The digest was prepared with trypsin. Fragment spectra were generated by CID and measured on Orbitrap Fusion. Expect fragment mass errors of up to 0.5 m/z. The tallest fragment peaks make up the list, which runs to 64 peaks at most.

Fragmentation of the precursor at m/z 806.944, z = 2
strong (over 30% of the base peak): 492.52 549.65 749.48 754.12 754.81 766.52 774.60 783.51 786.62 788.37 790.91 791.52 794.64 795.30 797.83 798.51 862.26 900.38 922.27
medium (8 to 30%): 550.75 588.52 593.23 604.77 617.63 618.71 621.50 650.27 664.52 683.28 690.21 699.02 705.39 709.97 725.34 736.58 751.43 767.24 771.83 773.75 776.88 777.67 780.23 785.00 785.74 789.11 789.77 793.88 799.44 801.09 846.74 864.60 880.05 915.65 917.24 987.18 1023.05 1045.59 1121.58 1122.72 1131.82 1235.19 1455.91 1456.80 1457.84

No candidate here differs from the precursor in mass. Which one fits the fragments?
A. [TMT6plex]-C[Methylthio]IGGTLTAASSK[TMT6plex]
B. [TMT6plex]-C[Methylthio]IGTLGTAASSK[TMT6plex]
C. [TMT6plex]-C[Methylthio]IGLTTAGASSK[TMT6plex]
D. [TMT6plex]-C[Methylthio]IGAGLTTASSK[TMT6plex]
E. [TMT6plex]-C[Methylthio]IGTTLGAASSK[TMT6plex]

Answer: E, [TMT6plex]-C[Methylthio]IGTTLGAASSK[TMT6plex]. Matched ions (b and y): 8 for A, 9 for B, 9 for C, 8 for D and 11 for E.

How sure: firm
Fragment ions: 621.50 (y4+), 749.48 (y6+ +GA), 1121.58 (y10+), 492.52 (b2+ +[TMT6plex]-C[Methylthio]I), 650.27 (b4+ +GT), 751.43 (b5+ +T), 864.60 (b6+ +L), 1045.59 (b9-H2O+), 797.83 (p-H2O++), 1122.72 (y10+ isotope)